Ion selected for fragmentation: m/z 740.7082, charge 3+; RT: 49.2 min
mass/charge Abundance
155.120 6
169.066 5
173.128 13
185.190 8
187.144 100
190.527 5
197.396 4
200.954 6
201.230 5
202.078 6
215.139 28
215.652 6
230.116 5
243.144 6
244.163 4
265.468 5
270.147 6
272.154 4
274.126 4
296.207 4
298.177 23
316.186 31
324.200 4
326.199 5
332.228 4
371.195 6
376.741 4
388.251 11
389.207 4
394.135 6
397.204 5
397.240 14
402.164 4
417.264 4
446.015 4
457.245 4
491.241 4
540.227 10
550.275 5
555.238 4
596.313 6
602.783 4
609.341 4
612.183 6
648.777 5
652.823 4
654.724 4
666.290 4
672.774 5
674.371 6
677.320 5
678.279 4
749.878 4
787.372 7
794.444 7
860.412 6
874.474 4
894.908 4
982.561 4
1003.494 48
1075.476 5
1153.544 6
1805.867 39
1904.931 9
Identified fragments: 388.251 [y4] | 1805.867 [y17] | 1904.931 [y18] | 1003.494 [y19++] | 215.139 [b2] | 316.186 [b3] | 787.372 [y15-NH3++] | 298.177 [b3-H2O] | 397.240 [b4-H2O] | 187.144 [a2]
What it could be:
* TITVSQDEGVRPSTTMEGLAK (low, 60%)
Precursor neutral mass: 2219.103 Da

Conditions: organism=Rattus norvegicus. Sample details: strain: Sprague-Dawley; material: liver tissue. The proteins were cleaved with trypsin. The instrument in this experiment was impact II.